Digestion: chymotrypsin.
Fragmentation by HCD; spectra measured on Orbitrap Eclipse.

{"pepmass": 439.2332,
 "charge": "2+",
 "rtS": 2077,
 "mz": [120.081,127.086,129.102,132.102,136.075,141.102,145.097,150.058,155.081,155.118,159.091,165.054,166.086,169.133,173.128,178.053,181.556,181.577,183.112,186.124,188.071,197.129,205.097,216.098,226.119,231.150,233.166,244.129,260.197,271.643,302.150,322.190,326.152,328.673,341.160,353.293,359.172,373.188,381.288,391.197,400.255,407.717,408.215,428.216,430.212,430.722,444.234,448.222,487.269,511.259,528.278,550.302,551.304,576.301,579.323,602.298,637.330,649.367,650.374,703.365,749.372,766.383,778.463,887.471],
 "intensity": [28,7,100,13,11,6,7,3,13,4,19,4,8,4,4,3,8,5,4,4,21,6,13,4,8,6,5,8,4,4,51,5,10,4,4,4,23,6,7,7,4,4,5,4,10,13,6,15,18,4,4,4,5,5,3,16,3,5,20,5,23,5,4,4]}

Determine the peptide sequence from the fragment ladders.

The precursor at m/z 439.2332 with charge 2+ has a neutral mass of 876.452 Da.

y-ion series, C-terminus onward, starting at 19.018 (water plus a proton):
y1 205.097: +186.079 = W
y2 302.150: +97.053 = P
y3 359.172: +57.022 = G
y4 487.269: +128.097 = K
y5 602.298: +115.029 = D
y6 749.372: +147.074 = F
Last y ion to MH+: 128.09 = K

Match: KFDKGPW, calculated mass 876.449 Da.

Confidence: 0.99
Peak identities:
205.097,y1
302.150,y2
359.172,y3
487.269,y4
602.298,y5
749.372,y6
391.197,b3
341.160,y3-H2O
373.188,b3-H2O
328.673,b6-NH3²⁺
430.722,p-NH3²⁺
448.222,internal FDKG
120.081,imm(F)
159.091,imm(W)